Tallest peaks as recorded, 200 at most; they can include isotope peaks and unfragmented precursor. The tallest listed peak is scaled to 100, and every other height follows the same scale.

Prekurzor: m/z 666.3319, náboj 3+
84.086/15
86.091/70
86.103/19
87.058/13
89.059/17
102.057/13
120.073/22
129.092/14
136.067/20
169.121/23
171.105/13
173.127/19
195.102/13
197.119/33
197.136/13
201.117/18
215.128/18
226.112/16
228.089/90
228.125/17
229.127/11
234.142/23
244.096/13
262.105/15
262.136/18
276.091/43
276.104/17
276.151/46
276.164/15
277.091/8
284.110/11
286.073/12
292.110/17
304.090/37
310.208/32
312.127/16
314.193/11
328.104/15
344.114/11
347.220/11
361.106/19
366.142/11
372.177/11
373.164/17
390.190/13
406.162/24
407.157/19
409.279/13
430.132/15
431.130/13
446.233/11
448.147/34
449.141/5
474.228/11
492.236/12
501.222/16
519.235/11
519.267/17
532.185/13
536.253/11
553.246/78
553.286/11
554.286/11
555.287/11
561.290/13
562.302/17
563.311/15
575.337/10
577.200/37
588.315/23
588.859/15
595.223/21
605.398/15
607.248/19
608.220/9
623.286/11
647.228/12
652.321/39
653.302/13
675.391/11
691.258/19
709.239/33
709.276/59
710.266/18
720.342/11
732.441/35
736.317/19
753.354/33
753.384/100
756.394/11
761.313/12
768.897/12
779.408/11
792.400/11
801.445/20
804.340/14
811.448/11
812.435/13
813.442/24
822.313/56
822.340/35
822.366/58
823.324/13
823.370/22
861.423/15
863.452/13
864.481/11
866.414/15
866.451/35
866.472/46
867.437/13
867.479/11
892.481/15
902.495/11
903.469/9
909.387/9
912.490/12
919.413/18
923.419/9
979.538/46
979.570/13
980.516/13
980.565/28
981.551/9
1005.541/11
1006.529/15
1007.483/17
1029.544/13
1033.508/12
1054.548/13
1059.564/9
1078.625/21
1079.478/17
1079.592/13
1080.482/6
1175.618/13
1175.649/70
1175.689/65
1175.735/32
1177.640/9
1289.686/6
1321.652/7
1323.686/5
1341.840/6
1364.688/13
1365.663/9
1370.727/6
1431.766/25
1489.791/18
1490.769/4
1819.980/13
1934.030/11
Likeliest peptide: [Carbamidomethyl]-DMGSFNIPVIITVYQDK
Match confidence: 0.65
Other possibilities: none close
Fragment ions:
y2: 262.14
y3: 390.19
y5: 652.32
y6: 753.38
y7: 866.47
y8: 979.54
y9: 1078.63
y10: 1175.65
b2: 304.09
b4: 448.15
b5: 595.22
b7: 822.34
b8: 919.41
y3-NH3: 373.16
b4-H2O: 430.13
b5-H2O: 577.20
b6-H2O: 691.26
b7-H2O: 804.34
a2: 276.10
int. IPV: 310.21
int. YQD: 407.16
y7 iso1: 867.48

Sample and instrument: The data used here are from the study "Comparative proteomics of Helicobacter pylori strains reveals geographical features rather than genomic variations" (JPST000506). The sample: organism: Helicobacter pylori. Peptides were generated by digestion with trypsin.